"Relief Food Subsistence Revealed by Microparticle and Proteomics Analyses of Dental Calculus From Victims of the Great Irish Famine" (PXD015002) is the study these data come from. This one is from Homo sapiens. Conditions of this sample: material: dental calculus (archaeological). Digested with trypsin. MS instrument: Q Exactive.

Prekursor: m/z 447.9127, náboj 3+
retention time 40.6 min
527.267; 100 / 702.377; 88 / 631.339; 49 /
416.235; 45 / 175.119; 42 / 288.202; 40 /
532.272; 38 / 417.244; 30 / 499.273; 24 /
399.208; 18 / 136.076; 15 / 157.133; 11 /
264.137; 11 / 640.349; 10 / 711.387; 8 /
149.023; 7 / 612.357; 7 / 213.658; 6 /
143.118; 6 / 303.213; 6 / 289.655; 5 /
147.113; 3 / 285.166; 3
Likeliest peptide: RQNQIAVDEIR, very high
Modified residues: none; Chemical formula: C55H96N20O19; Theoretical neutral mass: 1340.7161 Da; Mass error: +0.2 ppm; Intensity explained: 82%; Source protein: Myeloperoxidase (MPO, P05164); Termini: one end was not made by the enzyme; Order taken from the database: R1-Q2
Annotated peaks:
| m/z | ion |
|---|---|
| 175.119 | y1 |
| 288.202 | y2 |
| 417.244 | y3 |
| 532.272 | y4 |
| 631.339 | y5 |
| 702.377 | y6 |
| 285.166 | b2 |
| 399.208 | b3 |
| 527.267 | b4 |
| 264.137 | b4++ |
| 640.349 | b5 |
| 711.387 | b6 |
| 499.273 | a4 |
| 612.357 | a5 |